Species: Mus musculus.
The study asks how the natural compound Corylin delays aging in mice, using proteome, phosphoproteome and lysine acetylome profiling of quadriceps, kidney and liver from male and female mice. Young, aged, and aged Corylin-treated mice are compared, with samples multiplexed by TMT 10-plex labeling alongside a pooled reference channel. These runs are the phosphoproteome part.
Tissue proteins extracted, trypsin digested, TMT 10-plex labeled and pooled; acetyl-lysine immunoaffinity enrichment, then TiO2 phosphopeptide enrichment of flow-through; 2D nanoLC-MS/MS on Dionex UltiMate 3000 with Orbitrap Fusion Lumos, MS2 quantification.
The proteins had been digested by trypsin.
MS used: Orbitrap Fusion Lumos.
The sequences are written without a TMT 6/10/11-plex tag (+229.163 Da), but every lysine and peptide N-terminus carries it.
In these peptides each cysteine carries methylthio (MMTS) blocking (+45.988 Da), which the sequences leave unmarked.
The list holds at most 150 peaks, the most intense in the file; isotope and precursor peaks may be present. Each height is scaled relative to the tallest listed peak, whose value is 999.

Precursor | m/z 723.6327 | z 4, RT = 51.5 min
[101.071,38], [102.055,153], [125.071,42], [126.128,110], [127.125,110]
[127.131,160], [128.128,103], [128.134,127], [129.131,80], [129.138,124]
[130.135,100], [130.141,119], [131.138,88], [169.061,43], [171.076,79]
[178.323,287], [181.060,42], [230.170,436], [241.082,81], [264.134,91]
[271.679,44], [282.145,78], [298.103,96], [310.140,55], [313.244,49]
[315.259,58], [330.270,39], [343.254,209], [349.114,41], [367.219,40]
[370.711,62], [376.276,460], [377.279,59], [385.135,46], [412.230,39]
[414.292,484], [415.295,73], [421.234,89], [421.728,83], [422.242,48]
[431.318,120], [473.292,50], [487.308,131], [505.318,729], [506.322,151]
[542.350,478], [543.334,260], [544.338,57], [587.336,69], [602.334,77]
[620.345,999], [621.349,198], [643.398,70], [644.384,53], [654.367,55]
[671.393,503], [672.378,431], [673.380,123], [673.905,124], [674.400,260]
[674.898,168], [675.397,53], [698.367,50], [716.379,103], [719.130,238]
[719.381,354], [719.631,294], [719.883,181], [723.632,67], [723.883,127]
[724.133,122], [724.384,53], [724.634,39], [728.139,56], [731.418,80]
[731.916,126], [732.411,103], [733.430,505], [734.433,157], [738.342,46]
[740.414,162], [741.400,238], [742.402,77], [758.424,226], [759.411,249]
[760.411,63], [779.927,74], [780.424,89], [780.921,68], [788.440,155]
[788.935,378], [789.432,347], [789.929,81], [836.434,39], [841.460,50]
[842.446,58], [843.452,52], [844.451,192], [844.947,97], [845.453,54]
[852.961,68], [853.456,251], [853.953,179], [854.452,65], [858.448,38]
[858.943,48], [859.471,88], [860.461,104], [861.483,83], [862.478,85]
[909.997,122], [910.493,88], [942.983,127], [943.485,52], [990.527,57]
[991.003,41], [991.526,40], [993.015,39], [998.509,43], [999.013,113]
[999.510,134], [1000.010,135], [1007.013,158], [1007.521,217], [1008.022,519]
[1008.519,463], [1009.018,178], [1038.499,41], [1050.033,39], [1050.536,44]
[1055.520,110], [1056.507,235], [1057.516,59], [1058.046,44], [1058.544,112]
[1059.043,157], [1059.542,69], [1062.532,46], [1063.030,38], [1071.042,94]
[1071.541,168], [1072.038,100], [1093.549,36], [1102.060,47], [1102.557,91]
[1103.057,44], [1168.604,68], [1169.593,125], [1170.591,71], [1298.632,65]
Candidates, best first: not identified
Precursor neutral mass: 2890.502 Da